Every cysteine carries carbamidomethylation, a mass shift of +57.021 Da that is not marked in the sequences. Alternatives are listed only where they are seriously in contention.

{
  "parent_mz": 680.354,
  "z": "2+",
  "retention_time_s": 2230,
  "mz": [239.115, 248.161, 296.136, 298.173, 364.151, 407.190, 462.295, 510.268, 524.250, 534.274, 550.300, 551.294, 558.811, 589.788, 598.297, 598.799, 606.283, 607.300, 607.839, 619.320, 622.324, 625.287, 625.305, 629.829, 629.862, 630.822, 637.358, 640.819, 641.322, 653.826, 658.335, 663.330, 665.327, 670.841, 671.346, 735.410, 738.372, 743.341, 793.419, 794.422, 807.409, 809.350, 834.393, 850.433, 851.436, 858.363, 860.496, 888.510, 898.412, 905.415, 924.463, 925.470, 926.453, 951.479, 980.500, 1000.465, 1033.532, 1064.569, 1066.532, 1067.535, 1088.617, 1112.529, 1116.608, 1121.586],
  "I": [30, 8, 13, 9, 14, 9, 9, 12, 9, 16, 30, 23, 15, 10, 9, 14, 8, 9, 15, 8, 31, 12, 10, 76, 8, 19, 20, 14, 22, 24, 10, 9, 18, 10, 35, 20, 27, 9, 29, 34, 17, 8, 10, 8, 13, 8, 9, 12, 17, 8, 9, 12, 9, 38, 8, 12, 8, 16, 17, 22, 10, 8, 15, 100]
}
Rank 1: THGLTDICTLTK (65%); else THGLTDICTITK (30%)
I/L variants: identical fragment masses.
Peak labels for the first candidate:
- 1121.586: y10
- 629.829: y11²⁺
- 951.479: y8
- 671.346: precursor-H2O²⁺
- 622.324: y5
- 239.115: b2
- 735.410: y6
- 898.412: b8
- 1064.569: y9
- 296.136: b3
- 510.268: b5
- 462.295: y4
- 598.297: b11-H2O²⁺
- 607.300: b11²⁺
- 850.433: y7
- 248.161: y2

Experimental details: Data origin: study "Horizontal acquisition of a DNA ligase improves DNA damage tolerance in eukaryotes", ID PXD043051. Taxon: Adineta vaga. Sample details: material: whole animal soluble protein extract. The digesting enzyme was trypsin. The mass spectrometer used for acquisition was timsTOF Pro.